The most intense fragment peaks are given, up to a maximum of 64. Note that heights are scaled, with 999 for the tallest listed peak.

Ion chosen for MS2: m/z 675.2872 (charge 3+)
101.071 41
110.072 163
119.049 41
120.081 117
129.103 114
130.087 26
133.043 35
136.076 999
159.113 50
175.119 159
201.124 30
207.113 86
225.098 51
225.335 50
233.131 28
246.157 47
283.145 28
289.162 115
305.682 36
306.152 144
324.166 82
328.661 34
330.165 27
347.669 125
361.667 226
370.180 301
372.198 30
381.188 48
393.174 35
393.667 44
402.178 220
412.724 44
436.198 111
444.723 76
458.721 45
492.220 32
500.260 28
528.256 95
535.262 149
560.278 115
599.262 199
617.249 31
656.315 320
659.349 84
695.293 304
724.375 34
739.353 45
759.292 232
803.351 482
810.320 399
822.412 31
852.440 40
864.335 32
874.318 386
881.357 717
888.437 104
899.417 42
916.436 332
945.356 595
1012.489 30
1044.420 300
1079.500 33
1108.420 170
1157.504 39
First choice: SVHGFQM(ox)LYADC(cam)YM(ox)NR - very high
Elemental formula: C86H126N24O27S3; Calculated monoisotopic mass: 2022.8386 Da; Precursor error: +0.6 ppm; Explained intensity: 81%; Bond coverage: 13 of 15; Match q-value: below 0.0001; Source protein: Delta(24)-sterol reductase (Dhcr24, Q8VCH6); Organism: Mus musculus; Observed mass: 2022.840 Da; Order not fixed by the main ion series: S1-H3
Ions assigned:
m/z 101.071: immonium Q
m/z 110.072: immonium H
m/z 120.081: immonium F
m/z 133.043: immonium C(cam)
m/z 136.076: immonium Y
m/z 159.113: a2
m/z 175.119: y1
m/z 289.162: y2
m/z 306.152: b3-H2O
m/z 324.166: b3
m/z 328.661: b6^2+
m/z 372.198: y3-CH4SO
m/z 381.188: b4
m/z 393.174: b7-H2O^2+
m/z 393.667: b7-NH3^2+
m/z 402.178: b7^2+
m/z 436.198: y3
m/z 458.721: b8^2+
m/z 500.260: a5
m/z 528.256: b5
m/z 535.262: y4-CH4SO
m/z 599.262: y4
m/z 656.315: b6
m/z 695.293: y5-CH4SO
m/z 739.353: b7-CH4SO
m/z 759.292: y5
m/z 803.351: b7
m/z 810.320: y6-CH4SO
m/z 852.440: b8-CH4SO
m/z 874.318: y6
m/z 881.357: y7-CH4SO
m/z 888.437: a8
m/z 899.417: b8-NH3
m/z 916.436: b8
m/z 945.356: y7
m/z 1044.420: y8-CH4SO
m/z 1079.500: b9
m/z 1108.420: y8
m/z 1157.504: y9-CH4SO

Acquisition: organism=Mus musculus. Sample conditions: strain: NIH3T3; material: cell lysate; extract: biotinylated 20(S)-hydroxycholesterol probe pulldown. enzyme=trypsin. Fragmentation: HCD.